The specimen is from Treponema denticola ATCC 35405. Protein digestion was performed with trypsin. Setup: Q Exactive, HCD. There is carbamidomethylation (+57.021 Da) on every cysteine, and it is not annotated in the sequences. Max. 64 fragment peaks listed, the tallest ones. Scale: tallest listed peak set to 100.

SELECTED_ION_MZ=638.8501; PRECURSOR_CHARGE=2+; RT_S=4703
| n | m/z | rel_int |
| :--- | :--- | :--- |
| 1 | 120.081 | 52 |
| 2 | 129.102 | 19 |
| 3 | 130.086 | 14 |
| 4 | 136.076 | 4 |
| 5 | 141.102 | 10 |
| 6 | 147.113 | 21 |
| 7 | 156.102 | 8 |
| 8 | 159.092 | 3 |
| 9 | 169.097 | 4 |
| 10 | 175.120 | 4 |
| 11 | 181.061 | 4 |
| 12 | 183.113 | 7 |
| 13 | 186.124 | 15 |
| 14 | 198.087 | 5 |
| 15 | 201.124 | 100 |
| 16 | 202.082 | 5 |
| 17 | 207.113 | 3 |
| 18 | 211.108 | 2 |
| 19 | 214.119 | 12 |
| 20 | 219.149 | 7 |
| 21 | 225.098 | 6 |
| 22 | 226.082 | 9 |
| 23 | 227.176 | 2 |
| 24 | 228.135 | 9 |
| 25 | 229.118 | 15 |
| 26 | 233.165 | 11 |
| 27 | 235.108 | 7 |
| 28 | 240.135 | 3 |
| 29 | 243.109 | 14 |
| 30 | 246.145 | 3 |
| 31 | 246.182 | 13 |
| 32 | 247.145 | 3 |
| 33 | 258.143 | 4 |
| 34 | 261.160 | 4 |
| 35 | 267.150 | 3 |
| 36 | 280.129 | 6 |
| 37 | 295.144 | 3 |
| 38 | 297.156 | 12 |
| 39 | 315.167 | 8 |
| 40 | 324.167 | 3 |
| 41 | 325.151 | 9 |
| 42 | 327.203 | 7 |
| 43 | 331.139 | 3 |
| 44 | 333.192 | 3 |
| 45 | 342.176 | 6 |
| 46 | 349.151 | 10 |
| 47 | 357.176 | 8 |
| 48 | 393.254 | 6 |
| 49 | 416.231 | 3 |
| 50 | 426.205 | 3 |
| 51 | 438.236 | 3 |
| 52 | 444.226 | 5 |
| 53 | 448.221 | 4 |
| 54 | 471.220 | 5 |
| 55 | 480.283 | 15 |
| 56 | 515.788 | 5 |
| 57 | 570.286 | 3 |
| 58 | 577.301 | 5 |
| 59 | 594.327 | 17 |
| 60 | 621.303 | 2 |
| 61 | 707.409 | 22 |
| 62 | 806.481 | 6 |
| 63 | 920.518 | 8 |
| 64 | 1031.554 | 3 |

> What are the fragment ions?
* 147.113 = y1 +K
* 246.182 = y2 +V
* 393.254 = y3 +F
* 480.283 = y4 +S
* 594.327 = y5 +N
* 707.409 = y6 +L
* 806.481 = y7 +V
* 920.518 = y8 +N
* 229.118 = b2 +DI
* 357.176 = b3 +Q
* 471.220 = b4 +N
* 570.286 = b5 +V
* 129.102 = y1-H2O
* 130.086 = y1-NH3
* 577.301 = y5-NH3
* 1031.554 = y9-NH3
* 515.788 = y9-H2O 2+
* 211.108 = b2-H2O
* 201.124 = a2
* 186.124 = int(NV-CO)
* 202.082 = int(NS)
* 207.113 = int(SF-CO)
* 214.119 = int(NV)
* 219.149 = int(FV-CO)
* 228.135 = int(LN)
* 235.108 = int(SF)
* 243.109 = int(QN)
* 247.145 = int(FV)
* 297.156 = int(LNS-H2O)
* 315.167 = int(LNS)
* 327.203 = int(NVL)
* 331.139 = int(NSF-H2O)
* 342.176 = int(QNV)
* 349.151 = int(NSF)
* 448.221 = int(NSFV)
* 120.081 = imm F

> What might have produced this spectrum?
DIQNVLNSFVK, 0.99

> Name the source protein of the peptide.
Extracellular solute-binding lipoprotein, putative (TDE_1283, Q73N72), residues 418 to 428.

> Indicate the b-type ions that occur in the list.
b2, b3, b4 and b5.

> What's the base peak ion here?
The peak at m/z 201.124 is the ion a2, which here means the first 2 residues (DI), charge 1+, minus CO.